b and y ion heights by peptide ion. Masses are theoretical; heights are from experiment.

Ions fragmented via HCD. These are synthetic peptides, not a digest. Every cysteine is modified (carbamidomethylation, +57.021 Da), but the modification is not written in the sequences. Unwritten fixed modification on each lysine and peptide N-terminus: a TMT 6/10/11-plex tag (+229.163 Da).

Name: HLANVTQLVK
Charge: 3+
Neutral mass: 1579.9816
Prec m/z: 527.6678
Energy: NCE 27
             M/Z    abundance (%)              Ion
==================================================
          238.18                3           y_2 2+
          240.66                1           b_2 2+
          276.18                4           b_3 2+
          294.72                2           y_3 2+
          333.20               68           b_4 2+
          358.75                3           y_4 2+
          367.23                5              b_1
          376.28               62              y_1
          382.73               48           b_5 2+
          409.27                4           y_5 2+
          433.26               28           b_6 2+
          475.34              100              y_2
          480.31                5              b_2
          497.29               50           b_7 2+
          551.35               12              b_3
          553.83               25           b_8 2+
          588.43               59              y_3
          665.39               25              b_4
          716.49               32              y_4
          764.46               19              b_5
          817.53               15              y_5
          865.51               11              b_6
          993.57                6              b_7

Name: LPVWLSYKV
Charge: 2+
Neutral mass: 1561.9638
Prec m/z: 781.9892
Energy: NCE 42
             M/Z    abundance (%)              Ion
==================================================
          343.25              100              b_1
          440.31               13              b_2
          475.34               26              y_2
          539.38               20              b_3
          638.41               26              y_3
          725.44               58              y_4
          838.54               35              b_5
          925.57                9              b_6
         1024.60               17              y_6
         1123.67                5              y_7
         1220.72               23              y_8

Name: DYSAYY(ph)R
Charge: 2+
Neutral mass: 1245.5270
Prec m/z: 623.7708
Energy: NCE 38
             M/Z    abundance (%)              Ion
==================================================
          175.12              100              y_1
          345.20               90              b_1
          418.15               10              y_2
          508.26               23              b_2
          581.21               12              y_3
          595.29               43              b_3
          652.25               17              y_4
          666.33               91              b_4
          739.28               24              y_5
          829.39               50              b_5
          902.34               60              y_6
         1072.42               19              b_6

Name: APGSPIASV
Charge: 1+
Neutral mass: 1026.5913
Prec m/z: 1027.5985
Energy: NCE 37
             M/Z    abundance (%)              Ion
==================================================
          205.12                3              y_2
          276.16                3              y_3
          301.21              100              b_1
          398.26                6              b_2
          455.28               20              b_3
          486.29               13              y_5
          542.31               43              b_4
          573.32                1              y_6
          639.37                2              b_5
          727.40               10              y_8
          752.45               12              b_6
          823.49                6              b_7
          910.52                3              b_8

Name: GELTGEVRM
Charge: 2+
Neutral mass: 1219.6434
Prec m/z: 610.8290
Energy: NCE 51
             M/Z    abundance (%)              Ion
==================================================
          150.06                3              y_1
          287.19               24              b_1
          306.16                9              y_2
          405.23               20              y_3
          416.23              100              b_2
          529.32               39              b_3
          591.29                3              y_5
          630.37               30              b_4
          687.39               37              b_5
          692.34                3              y_6
          805.42                2              y_7
          816.43               14              b_6

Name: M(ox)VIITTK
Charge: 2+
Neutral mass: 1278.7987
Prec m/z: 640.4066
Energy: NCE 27
             M/Z    abundance (%)              Ion
==================================================
          376.28               54              y_1
          377.21               94              b_1
          476.27               63              b_2
          477.32               37              y_2
          578.37              100              y_3
          589.36               71              b_3
          691.46               97              y_4
          702.44               41              b_4
          803.49               15              b_5
          804.54               68              y_5
          903.61               48              y_6

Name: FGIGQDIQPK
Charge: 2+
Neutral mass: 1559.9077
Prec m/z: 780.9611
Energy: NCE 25
             M/Z    abundance (%)              Ion
==================================================
          376.28                5              y_1
          377.24               21              b_1
          434.26               11              b_2
          473.33              100              y_2
          547.34               24              b_3
          601.39               13              y_3
          604.37                4              b_4
          714.47               47              y_4
          732.42                8              b_5
          829.50                8              y_5
          847.45               52              b_6
          957.56                3              y_6
          960.54               12              b_7
         1014.58               15              y_7
         1088.59               34              b_8
         1127.66                3              y_8
         1184.68                8              y_9

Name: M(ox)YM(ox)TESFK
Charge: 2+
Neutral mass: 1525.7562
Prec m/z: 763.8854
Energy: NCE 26
             M/Z    abundance (%)              Ion
==================================================
          376.28               55              y_1
          377.21               68              b_1
          523.34               23              y_2
          540.27               38              b_2
          610.38              100              y_3
          739.42               47              y_4
          840.47               62              y_5
          917.39               38              b_5
          987.50               27              y_6
         1150.57               63              y_7

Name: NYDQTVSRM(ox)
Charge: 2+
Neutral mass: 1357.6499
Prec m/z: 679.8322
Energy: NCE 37
             M/Z    abundance (%)              Ion
==================================================
          166.05               10              y_1
          344.21               23              b_1
          409.19                1              y_3
          507.28               13              b_2
          597.31               25           b_8 2+
          609.30                3              y_5
          622.30              100              b_3
          737.36                9              y_6
          750.36               33              b_4
          851.41               48              b_5
          950.48               25              b_6
         1015.45                2              y_8
         1037.51               21              b_7

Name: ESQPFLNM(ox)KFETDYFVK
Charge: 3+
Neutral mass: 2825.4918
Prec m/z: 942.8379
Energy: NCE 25
             M/Z    abundance (%)              Ion
==================================================
          359.21               15              b_1
          376.28               35              y_1
          446.24                9              b_2
          475.34               14              y_2
          574.30               44              b_3
          622.41               12              y_3
          775.43               23           b_9 2+
          785.48               74              y_4
          817.96                6           y_9 2+
          848.96               20          b_10 2+
          891.48               13          y_10 2+
          900.50               15              y_5
          913.48               41          b_11 2+
          931.51               17              b_6
          948.50               17          y_11 2+
          964.01                7          b_12 2+
         1001.55               22              y_6
         1005.04                8          y_12 2+
         1021.52              100          b_13 2+
         1103.05               19          b_14 2+
         1127.11               69          y_14 2+
         1130.59               10              y_7
         1176.58               17          b_15 2+
         1191.13                8          y_15 2+
         1226.12               31          b_16 2+
         1234.65               28          y_16 2+
         1277.66                6              y_8

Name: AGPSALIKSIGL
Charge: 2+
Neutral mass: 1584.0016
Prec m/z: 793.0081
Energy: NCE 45
             M/Z    abundance (%)              Ion
==================================================
          189.12                2              y_2
          301.21              100              b_1
          302.21                7              y_3
          358.23               66              b_2
          455.28                6              b_3
          542.31               41              b_4
          598.89               21           b_8 2+
          613.35               94              b_5
          642.41                9           b_9 2+
          642.91                4          y_11 2+
          698.95                2          b_10 2+
          726.43               77              b_6
          746.50               24              y_5
          839.52               28              b_7
          859.58                8              y_6
          972.67                3              y_7
         1043.70                3              y_8
         1227.79                1             y_10
         1284.81                2             y_11

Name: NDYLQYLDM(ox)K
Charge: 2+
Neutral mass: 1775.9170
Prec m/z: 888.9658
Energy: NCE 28
             M/Z    abundance (%)              Ion
==================================================
          344.21               21              b_1
          376.28               22              y_1
          459.24              100              b_2
          523.31               95              y_2
          622.30               27              b_3
          638.34               17              y_3
          735.39               34              b_4
          751.42               13              y_4
          863.45               36              b_5
          914.49               18              y_5
         1026.51               15              b_6
         1042.54               10              y_6
         1139.59               12              b_7
         1155.63                7              y_7
         1254.62               50              b_8
         1318.69               14              y_8
         1433.72                2              y_9

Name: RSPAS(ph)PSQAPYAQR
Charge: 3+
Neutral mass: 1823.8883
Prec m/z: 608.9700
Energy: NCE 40
             M/Z    abundance (%)              Ion
==================================================
          175.12               99              y_1
          193.64                7           b_1 2+
          237.16               11           b_2 2+
          303.18                6              y_2
          317.67               19           y_5 2+
          321.20               24           b_4 2+
          374.21               13              y_3
          386.27                9              b_1
          473.30                7              b_2
          537.28               18              y_4
          634.33              100              y_5
          641.39                6              b_4
          705.37               37              y_6
          833.43               20              y_7
          920.46               15              y_8
         1017.51               43              y_9